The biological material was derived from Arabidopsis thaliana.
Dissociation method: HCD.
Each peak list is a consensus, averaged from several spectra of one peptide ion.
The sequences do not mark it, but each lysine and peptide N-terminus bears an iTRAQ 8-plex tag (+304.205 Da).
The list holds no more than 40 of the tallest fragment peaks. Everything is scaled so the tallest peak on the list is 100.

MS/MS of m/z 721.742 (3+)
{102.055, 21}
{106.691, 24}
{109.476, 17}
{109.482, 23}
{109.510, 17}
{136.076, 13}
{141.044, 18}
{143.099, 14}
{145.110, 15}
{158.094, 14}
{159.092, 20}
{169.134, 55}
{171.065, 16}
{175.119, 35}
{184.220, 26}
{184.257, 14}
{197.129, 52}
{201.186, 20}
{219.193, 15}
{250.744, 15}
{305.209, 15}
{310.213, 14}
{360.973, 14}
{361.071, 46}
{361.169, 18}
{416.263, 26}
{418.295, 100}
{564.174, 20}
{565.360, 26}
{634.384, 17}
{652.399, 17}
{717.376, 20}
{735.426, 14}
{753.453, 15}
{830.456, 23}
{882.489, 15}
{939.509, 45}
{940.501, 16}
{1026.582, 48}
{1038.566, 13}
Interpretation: IFSTEGVVPVLWDQLR - 99%
Theoretical neutral mass: 2162.2042 Da
Share of listed intensity explained: 64%
Taxon: Arabidopsis thaliana
Order not fixed by the main ion series: P9-V10, W12-D13, Q14-L15
Peak identities: b1 = 418.295 | VP-CO internal = 169.134 | VP internal = 197.129 | y8 = 1026.582 | b6 = 939.509 | y1 = 175.119 | b2 = 565.360 | y3 = 416.263 | y6 = 830.456 | immonium E = 102.055 | y5 = 717.376 | immonium W = 159.092 | b3 = 652.399 | b3-H2O = 634.384 | b6 iso1 = 940.501 | b4 = 753.453 | b5 = 882.489 | intact tag = 305.209 | PVL internal = 310.213 | y1-NH3 = 158.094 | b4-H2O = 735.426 | b7 = 1038.566